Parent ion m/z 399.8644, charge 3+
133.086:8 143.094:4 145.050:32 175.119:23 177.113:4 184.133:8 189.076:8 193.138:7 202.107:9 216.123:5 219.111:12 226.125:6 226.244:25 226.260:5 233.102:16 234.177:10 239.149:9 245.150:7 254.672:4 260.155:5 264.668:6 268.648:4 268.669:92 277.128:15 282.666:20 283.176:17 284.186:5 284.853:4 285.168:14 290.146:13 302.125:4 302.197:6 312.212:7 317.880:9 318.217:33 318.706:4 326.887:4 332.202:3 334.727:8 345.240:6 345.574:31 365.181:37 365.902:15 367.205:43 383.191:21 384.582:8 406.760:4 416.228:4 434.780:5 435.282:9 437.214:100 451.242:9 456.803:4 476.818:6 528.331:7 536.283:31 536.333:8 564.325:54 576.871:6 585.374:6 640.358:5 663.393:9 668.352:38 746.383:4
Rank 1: RQPS[Phospho]LVFDR
Conf.: high
Modifications: phosphorylation on S4
Theoretical neutral mass: 1196.5703 Da
Precursor mass error: +0.9 ppm
Bond coverage: 5 of 8
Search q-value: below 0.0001
Observed mass: 1196.571 Da
Residues whose order the peaks leave open: R1-Q2, P3-L5
Identified fragments: 175.12: y(1); 290.15: y(2); 437.21: y(3); 219.11: y(3)++; 536.28: y(4); 268.65: y(4)++; 285.17: b(2); 451.24: b(4)-H3PO4; 226.13: b(4)-H3PO4++; 564.33: b(5)-H3PO4; 282.67: b(5)-H3PO4++; 663.39: b(6)-H3PO4; 332.20: b(6)-H3PO4++; 367.21: precursor-H3PO4+++

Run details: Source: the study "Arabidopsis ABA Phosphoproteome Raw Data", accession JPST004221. The biological source of the sample is Arabidopsis thaliana. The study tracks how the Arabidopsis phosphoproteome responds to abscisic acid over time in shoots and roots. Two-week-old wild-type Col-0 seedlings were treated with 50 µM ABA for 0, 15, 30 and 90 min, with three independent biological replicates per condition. The sample: strain: Col-0; genotype: wild type; material: root; treatment: abscisic acid (ABA); dose: 50 µM; time: 0 min; extract: phosphopeptide enrichment (HAMMOC). The digesting enzyme was trypsin. For these measurements the instrument was Q Exactive and fragmentation was done by HCD.